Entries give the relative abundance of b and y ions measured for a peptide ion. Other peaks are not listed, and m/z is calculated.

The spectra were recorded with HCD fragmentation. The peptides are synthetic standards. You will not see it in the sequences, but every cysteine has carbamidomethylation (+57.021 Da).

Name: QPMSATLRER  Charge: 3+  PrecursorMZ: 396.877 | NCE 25
175.119 50 y1
287.177 20 y4^2+
337.701 100 y5^2+
373.219 230 y6^2+
416.735 999 y7^2+
443.234 30 b8^2+
482.256 939 y8^2+
507.755 30 b9^2+
530.782 70 y9^2+

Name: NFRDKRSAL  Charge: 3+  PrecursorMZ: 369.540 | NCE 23
132.102 180 y1
203.139 20 y2
287.687 300 y5^2+
409.225 20 b6^2+
423.251 200 y7^2+
446.272 60 y4
452.741 30 b7^2+
488.260 330 b8^2+
496.785 999 y8^2+
533.247 210 b4
574.367 20 y5

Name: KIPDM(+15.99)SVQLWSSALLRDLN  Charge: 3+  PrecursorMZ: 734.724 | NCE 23
133.061 791 y1
242.186 169 b2
246.145 78 y2
361.172 65 y3
372.224 65 y6^2+
394.205 39 b7^2+
407.743 39 y7^2+
451.259 39 y8^2+
454.266 26 b4
458.234 260 b8^2+
494.775 104 y9^2+
514.776 454 b9^2+
517.273 571 y4
587.814 143 y10^2+
601.301 13 b5
607.816 623 b10^2+
630.357 791 y5
644.356 26 y11^2+
651.332 376 b11^2+
688.333 26 b6
694.848 78 b12^2+
730.366 298 b13^2+
743.441 753 y6
786.908 272 b14^2+
787.402 311 b7
814.478 363 y7
843.450 104 b15^2+
901.510 506 y8
915.460 337 b8
921.501 298 b16^2+
979.014 532 b17^2+
980.993 195 y17^2+
988.542 739 y9
1028.544 584 b9
1035.556 999 b18^2+
1174.621 117 y10
1214.624 91 b10